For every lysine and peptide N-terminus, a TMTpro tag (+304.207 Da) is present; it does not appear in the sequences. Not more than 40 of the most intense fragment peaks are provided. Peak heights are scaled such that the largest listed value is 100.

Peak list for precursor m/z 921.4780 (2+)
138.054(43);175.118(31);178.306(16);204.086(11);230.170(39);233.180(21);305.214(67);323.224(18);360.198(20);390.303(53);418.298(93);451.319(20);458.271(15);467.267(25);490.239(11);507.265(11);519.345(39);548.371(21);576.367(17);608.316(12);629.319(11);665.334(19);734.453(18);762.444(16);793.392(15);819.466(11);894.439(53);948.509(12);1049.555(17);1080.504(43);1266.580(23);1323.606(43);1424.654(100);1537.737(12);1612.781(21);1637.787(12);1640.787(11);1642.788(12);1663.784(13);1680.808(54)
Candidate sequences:
* ITGWGETQGTFGAGR (99%)
Theoretical neutral mass: 1840.9393 Da; Error: +1.2 ppm; Explained intensity: 68%; Protein match: Plasminogen (Plg, P20918); Species: Mus musculus; Measured neutral mass: 1840.941 Da; Order not shown by the fragments: G12-G14
Assigned peaks:
175.118  y1
305.214  cleaved tag
360.198  y4
390.303  a1
418.298  b1
490.239  y5-17
507.265  y5
519.345  b2
548.371  a3
576.367  b3
608.316  y6
665.334  y7
734.453  a4
762.444  b4
793.392  y8
819.466  b5
894.439  y9
948.509  b6
1049.555  b7
1080.504  y11
1266.580  y12
1323.606  y13
1424.654  y14

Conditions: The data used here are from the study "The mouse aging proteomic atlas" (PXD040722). Organism of origin: Mus musculus. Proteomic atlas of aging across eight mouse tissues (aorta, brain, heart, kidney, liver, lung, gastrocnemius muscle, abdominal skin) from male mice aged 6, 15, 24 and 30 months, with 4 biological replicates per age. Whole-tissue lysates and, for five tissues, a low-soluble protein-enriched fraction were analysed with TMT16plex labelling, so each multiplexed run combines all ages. Sample conditions: strain: C57BL/6J; genotype: wild type; mixed in run: ages 6, 15, 24 and 30 months. Digestion: trypsin. Mass spectrometer: Orbitrap Fusion Lumos.